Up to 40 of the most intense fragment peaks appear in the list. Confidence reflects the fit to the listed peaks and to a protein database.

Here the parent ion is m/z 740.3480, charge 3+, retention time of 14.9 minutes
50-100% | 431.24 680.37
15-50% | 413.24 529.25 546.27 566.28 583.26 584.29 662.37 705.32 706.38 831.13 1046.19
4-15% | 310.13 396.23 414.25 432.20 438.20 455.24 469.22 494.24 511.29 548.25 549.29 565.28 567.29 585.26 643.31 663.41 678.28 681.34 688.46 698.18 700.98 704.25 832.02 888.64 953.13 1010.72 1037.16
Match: KADEDHYREQQALNESSAK
Confidence: 90%
Modified residues: none
Formula: C91H143N29O36
Calculated monoisotopic mass: 2218.0251 Da
Mass error: -1.3 ppm
Explained intensity: 25%
Backbone bonds with an ion: 7 of 18
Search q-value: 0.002
Organism: Homo sapiens
Measured neutral mass: 2218.022 Da
Residues whose order the peaks leave open: H6-Y7, R8-Q11, A12-K19
Fragment ions: 529.25: b13+++ or y10-H2O++, 678.28: b6-H2O, 680.37: y12++, 700.98: b11++, 831.13: y14++, 888.64: y15++, 953.13: y16++, 1010.72: y17++, 1046.19: y18++

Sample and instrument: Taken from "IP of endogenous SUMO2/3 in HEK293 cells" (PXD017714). Sample source (organism): Homo sapiens. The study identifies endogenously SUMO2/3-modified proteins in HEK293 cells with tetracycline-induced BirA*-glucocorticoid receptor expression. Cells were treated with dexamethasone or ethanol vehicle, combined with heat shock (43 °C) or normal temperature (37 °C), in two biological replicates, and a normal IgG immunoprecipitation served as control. Recorded for this sample: strain: HEK293 Flp-In T-REx; material: cells; genotype: tetracycline-inducible BirA*-glucocorticoid receptor (wild type GR); treatment: vehicle (ethanol); time: 2 h; temperature: heat shock 43 °C; extract: SUMO2/3 immunoprecipitation. Enzyme used for proteolysis: trypsin. Measured on LTQ Orbitrap Elite (CID). Low-resolution MS/MS; allow 0.5 m/z on fragment masses.